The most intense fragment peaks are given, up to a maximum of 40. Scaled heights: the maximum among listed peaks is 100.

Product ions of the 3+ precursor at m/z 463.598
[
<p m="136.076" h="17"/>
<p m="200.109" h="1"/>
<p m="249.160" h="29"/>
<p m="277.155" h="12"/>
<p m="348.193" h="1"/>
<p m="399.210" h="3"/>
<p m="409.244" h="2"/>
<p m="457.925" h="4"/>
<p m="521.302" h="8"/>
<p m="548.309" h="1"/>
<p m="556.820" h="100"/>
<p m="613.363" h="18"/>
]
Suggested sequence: YLAIRYPLHSR [fairly high, 90%]
Modifications: none
Formula: C65H101N19O15
Theoretical neutral mass: 1387.7725 Da
Explained intensity: 100%
Precursor neutral mass: 1387.772 Da
Peaks accounted for:
- imm. Y, 136.076
- y3++, 200.109
- a2, 249.160
- b2, 277.155
- b3, 348.193
- y3, 399.210
- y10+++, 409.244
- prec-NH3+++, 457.925
- y8++, 521.302
- y9-NH3++, 548.309
- y9++, 556.820
- y10++, 613.363

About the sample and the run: The sample: run type: standard. How were the ions fragmented? By HCD. Source: synthetic peptides.